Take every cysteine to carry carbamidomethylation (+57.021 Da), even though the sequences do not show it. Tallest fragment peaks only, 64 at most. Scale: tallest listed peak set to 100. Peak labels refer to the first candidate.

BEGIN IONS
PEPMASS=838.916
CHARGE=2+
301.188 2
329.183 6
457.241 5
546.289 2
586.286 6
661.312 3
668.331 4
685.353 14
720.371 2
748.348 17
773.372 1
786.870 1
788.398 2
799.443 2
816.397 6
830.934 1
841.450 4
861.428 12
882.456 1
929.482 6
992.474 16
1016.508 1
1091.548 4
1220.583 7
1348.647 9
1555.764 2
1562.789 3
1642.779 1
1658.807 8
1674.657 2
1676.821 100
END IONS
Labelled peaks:
- a2, 301.188
- b2, 329.183
- b3, 457.241
- y4, 546.289
- b4, 586.286
- y5, 661.312
- b5-NH3, 668.331
- b5, 685.353
- y6, 748.348
- y12-NH3++, 773.372
- a6, 788.398
- b6, 816.397
- y7, 861.428
- b7, 929.482
- y8, 992.474
- b8, 1016.508
- y9, 1091.548
- y10, 1220.583
- y11, 1348.647
- y12, 1562.789
- parent, 1676.821
Possible peptides:
- NK(+86.04)QEVMISDLEER [strong, 90%]
Matched intensity: 90% | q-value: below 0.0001 | Neutral mass: 1675.817 Da | Stretches of unproven order: L10-R13

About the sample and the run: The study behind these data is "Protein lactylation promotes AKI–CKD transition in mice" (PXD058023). Sample origin: Mus musculus. The sample: material: kidney. Enzyme: trypsin. The instrument was timsTOF Pro. Fragment peaks have been charge-reduced to 1+ wherever their charge could be determined.